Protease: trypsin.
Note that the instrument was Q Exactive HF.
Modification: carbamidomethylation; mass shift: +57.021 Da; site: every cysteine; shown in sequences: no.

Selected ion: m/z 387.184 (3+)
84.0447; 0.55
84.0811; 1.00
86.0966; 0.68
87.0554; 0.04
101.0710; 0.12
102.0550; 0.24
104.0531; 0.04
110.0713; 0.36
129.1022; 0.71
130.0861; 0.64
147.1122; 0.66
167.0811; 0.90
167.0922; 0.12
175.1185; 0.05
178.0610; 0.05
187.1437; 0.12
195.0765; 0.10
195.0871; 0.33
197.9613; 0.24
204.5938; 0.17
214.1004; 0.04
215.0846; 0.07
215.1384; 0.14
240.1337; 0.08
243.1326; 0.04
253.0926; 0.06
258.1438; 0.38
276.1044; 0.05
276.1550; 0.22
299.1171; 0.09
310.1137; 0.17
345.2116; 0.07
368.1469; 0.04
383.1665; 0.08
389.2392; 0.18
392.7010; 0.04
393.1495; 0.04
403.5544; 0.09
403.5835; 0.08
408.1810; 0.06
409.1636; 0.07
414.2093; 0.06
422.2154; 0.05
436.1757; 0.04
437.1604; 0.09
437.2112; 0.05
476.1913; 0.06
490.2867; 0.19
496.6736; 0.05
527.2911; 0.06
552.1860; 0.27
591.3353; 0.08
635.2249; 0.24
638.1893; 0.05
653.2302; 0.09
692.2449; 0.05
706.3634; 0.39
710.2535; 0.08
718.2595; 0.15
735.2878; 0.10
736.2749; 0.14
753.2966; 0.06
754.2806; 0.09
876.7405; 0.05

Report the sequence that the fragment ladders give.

The precursor, m/z 387.184 with charge state 3+, has neutral mass 1158.530 Da.

From a start of water plus a proton (19.018), the y ions read from the C-terminal end:
y1 147.1122: +128.0944 = K
y2 276.1550: +129.0428 = E
y3 389.2392: +113.0842 = L/I
y4 490.2867: +101.0475 = T
y5 591.3353: +101.0486 = T
y6 706.3634: +115.0281 = D
Spacing between the final y ion and MH+: 453.17 = unidentified residues

The steps fix [gap 453.17]DTTLEK, where a mass stands for residues that they leave open. Read L as L or I.

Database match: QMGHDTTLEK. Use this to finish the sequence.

The gap of 453.17 is QMGH, calculated 453.179.
The whole peptide comes to 1158.534 Da, against 1158.530 measured.

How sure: 99%
Fragment ions: immonium E-H2O 84.0447, immonium K-NH3 84.0811, immonium L/I 86.0966, a1 101.0710, immonium E 102.0550, immonium M 104.0531, immonium H 110.0713, y1-H2O 129.1022, y1-NH3 130.0861, y1 147.1122, internal GH-CO 167.0922, internal TL-CO 187.1437, internal GH 195.0871, internal TL 215.1384, internal LE 243.1326, internal HD 253.0926, y2-H2O 258.1438, b5-H2O++ 276.1044, y2 276.1550, b3-H2O 299.1171, internal GHD 310.1137, y3 389.2392, y7++ 422.2154, b4-H2O 436.1757, b4-NH3 437.1604, y4 490.2867, b5-NH3 552.1860, y5 591.3353, b6-NH3 653.2302, y6 706.3634, b7-H2O 753.2966, b7-NH3 754.2806